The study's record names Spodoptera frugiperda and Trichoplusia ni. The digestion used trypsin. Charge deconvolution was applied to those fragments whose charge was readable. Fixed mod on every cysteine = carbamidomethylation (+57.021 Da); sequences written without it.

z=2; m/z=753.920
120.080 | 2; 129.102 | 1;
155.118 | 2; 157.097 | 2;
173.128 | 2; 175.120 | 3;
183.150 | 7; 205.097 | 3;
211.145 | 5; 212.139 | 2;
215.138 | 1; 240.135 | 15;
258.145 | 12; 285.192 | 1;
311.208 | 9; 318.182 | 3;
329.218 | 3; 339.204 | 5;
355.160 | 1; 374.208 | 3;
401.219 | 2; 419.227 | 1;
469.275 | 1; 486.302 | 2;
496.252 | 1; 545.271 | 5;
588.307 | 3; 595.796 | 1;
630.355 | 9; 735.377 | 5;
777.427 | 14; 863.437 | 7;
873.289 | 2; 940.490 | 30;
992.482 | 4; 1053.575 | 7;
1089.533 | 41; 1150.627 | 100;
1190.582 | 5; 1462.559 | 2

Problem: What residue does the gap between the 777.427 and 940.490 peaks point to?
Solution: The peaks are 163.063 apart, matching tyrosine (Y) with residue mass 163.063.

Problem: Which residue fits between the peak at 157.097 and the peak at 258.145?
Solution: Subtraction gives 101.048, which matches the residue mass of threonine (T) (101.048).

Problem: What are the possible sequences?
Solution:
1) VGTVPIYFGSPTIR (0.99)

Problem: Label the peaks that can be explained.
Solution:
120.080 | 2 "immonium F"; 129.102 | 1 "a2";
155.118 | 2 "?"; 157.097 | 2 "b2";
173.128 | 2 "?"; 175.120 | 3 "y1";
183.150 | 7 "int PI-CO"; 205.097 | 3 "int FG";
211.145 | 5 "int PI"; 212.139 | 2 "?";
215.138 | 1 "int TI"; 240.135 | 15 "b3-H2O";
258.145 | 12 "b3"; 285.192 | 1 "?";
311.208 | 9 "?"; 318.182 | 3 "?";
329.218 | 3 "?"; 339.204 | 5 "b4-H2O";
355.160 | 1 "?"; 374.208 | 3 "int PIY";
401.219 | 2 "?"; 419.227 | 1 "?";
469.275 | 1 "y4-NH3"; 486.302 | 2 "y4";
496.252 | 1 "?"; 545.271 | 5 "?";
588.307 | 3 "?"; 595.796 | 1 "?";
630.355 | 9 "y6"; 735.377 | 5 "?";
777.427 | 14 "y7"; 863.437 | 7 "?";
873.289 | 2 "?"; 940.490 | 30 "y8";
992.482 | 4 "?"; 1053.575 | 7 "y9";
1089.533 | 41 "?"; 1150.627 | 100 "y10";
1190.582 | 5 "?"; 1462.559 | 2 "?"